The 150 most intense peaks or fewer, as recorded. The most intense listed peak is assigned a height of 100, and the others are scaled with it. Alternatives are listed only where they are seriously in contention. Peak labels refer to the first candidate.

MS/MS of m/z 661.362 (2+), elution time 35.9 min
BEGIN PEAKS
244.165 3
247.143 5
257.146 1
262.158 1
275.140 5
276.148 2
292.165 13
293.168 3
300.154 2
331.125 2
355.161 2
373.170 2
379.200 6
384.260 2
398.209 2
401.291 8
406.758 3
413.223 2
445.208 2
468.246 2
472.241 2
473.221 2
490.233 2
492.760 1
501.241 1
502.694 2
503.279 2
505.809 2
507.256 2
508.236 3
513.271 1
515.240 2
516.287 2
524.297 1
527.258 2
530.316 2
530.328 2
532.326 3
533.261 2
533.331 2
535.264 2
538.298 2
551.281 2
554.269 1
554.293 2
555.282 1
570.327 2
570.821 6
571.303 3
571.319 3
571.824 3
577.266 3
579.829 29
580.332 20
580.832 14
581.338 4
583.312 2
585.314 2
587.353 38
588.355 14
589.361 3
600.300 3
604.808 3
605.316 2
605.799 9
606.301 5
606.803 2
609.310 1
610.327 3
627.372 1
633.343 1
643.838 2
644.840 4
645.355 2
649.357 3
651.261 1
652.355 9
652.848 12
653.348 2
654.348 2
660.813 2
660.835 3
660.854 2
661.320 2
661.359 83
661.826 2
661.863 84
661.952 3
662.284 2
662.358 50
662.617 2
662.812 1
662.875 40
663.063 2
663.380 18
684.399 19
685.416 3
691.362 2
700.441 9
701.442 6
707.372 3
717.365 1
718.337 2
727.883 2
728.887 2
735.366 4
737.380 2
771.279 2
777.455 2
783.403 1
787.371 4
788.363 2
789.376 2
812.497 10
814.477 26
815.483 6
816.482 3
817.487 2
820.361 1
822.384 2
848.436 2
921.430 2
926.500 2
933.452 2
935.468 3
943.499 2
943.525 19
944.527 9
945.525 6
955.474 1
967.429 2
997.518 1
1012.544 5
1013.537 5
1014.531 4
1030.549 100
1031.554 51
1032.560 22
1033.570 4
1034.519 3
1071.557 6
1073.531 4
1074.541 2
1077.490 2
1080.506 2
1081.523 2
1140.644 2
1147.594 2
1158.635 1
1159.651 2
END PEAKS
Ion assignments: b2-NH3 (275.14); b2 (292.17); b2 iso1 (293.17); int. LGE (300.15); int. SEN (331.13); b3 (379.20); y3-NH3 (384.26); y3 (401.29); b4-H2O (490.23); b4 (508.24); y4 (530.33); y5-NH3 (570.33); y10-H2O++ (570.82); y10-NH3++ (571.30); y10-H2O++ iso1 (571.32); y10-H2O++ iso2 (571.82); y10++ (579.83); y10++ iso1 (580.33); y10++ iso2 (580.83); y10++ iso3 (581.34); y5 (587.35); y5 iso1 (588.36); y5 iso2 (589.36); parent-H2O++ (652.36); parent-NH3++ (652.85); parent-NH3++ iso1 (653.35); parent++ (661.36); parent++ iso1 (661.86); y6 (700.44); y6 iso1 (701.44); a6 (707.37); b6-H2O (717.37); b6-NH3 (718.34); b6 (735.37); y7 (814.48); y7 iso1 (815.48); y7 iso2 (816.48); y7 iso3 (817.49); b8 (921.43); y8-NH3 (926.50); y8 (943.53); y8 iso1 (944.53); y8 iso2 (945.53); y9-H2O (1012.54); y9-NH3 (1013.54); y9 (1030.55); y9 iso1 (1031.55); y9 iso2 (1032.56); y9 iso3 (1033.57); b9 (1034.52); y10-H2O (1140.64); b10 (1147.59); y10 (1158.64)
Sequences that fit:
#1 YKSENLGEILR	almost certain
Molecular formula: C58H96N16O19; Monoisotopic mass: 1320.7038 Da; Share of listed intensity explained: 66%; Backbone bonds with an ion: 10 of 10

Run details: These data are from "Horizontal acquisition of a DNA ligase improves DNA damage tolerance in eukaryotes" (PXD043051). This one is from Adineta vaga. The sample: material: whole animal soluble protein extract. Enzymatic digestion was performed using trypsin. The experiment used timsTOF Pro as its mass spectrometer.